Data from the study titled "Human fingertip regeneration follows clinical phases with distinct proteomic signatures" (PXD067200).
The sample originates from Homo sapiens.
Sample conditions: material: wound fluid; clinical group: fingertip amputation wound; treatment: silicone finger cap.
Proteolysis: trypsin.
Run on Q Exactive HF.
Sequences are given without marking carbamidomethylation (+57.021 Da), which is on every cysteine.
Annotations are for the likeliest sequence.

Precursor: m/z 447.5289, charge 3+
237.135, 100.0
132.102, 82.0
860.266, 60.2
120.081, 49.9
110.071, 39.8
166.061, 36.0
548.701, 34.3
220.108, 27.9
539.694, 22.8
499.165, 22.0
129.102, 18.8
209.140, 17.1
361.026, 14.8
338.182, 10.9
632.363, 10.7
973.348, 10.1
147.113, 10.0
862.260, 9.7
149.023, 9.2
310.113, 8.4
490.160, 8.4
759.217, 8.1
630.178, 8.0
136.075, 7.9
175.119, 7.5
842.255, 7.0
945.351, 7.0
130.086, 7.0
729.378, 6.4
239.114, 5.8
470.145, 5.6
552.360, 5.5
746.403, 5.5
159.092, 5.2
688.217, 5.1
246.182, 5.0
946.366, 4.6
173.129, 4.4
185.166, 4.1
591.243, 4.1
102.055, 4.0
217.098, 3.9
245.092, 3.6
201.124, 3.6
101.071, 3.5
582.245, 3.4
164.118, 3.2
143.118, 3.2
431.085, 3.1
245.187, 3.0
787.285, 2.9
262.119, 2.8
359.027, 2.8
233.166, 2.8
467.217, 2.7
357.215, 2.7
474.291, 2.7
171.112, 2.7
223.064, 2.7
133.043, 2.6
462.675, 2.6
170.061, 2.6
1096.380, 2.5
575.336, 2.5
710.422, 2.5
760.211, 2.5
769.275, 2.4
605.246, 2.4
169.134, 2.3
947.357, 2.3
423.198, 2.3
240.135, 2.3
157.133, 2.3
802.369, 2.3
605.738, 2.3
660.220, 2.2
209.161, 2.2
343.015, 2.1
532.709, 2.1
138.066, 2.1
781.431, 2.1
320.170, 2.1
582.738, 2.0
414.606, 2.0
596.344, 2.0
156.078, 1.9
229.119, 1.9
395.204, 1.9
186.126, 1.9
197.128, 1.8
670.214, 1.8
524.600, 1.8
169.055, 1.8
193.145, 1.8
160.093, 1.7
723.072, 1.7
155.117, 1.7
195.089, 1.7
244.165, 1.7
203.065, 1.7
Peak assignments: 102.055 -> imm. E, 110.071 -> imm. H, 132.102 -> y1, 133.043 -> imm. C(cam), 209.140 -> a2, 237.135 -> b2, 245.187 -> y2, 310.113 -> internal-HGD, 320.170 -> b3-H2O, 338.182 -> b3, 423.198 -> internal-HGDL, 462.675 -> b7++, 470.145 -> internal-CHGD, 539.694 -> b9-H2O++, 548.701 -> b9++, 605.246 -> b10++, 769.275 -> b6-H2O, 787.285 -> b6, 1096.380 -> b9
First choice: VHTECCHGDLL
Est. probability: 0.99
Modified residues: only the fixed ones | Theoretical neutral mass: 1339.5649 Da | Mass error: -0.0 ppm | Bonds covered: 6 of 10 | From protein: Albumin (ALB, P02768) | Species: Homo sapiens | Precursor neutral mass: 1339.565 Da | Specificity: one end was not made by the enzyme